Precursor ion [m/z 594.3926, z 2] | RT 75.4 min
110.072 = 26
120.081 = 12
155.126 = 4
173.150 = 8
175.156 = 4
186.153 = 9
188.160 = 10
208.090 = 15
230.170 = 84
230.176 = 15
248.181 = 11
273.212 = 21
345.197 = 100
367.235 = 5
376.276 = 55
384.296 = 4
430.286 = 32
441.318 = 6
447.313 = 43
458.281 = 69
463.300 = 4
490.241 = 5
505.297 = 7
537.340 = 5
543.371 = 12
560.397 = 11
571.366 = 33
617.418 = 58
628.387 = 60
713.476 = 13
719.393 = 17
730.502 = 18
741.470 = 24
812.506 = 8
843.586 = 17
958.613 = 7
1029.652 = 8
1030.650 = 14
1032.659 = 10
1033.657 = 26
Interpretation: (+229.16)-DLIGIAK(+229.16)
Estimated confidence: secure, 99%
Competing matches: none in contention
Mods: a TMT 6/10/11-plex tag on the N-terminus and a TMT 6/10/11-plex tag on K7 | Cleavages seen: 6 of 6 | Protein: Probable ATP-dependent RNA helicase DDX46 (DDX46, Q7L014) | Species: Homo sapiens | Measured neutral mass: 1186.771 Da
What each peak is: 345.197 = b1 | 230.170 = tag ion | 458.281 = b2 | 628.387 = b4 | 617.418 = y4 | 376.276 = y1 | 447.313 = y2 | 571.366 = b3 | 430.286 = a2 | 741.470 = b5 | 730.502 = y5 | 843.586 = y6 | 713.476 = y5-NH3 | 543.371 = a3 | 560.397 = y3 | 812.506 = b6

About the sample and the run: The sample was taken from Homo sapiens. Sample details: run type: fraction series; material: cells; fraction: 6. The protease here was trypsin. Instrument: Q Exactive HF, HCD.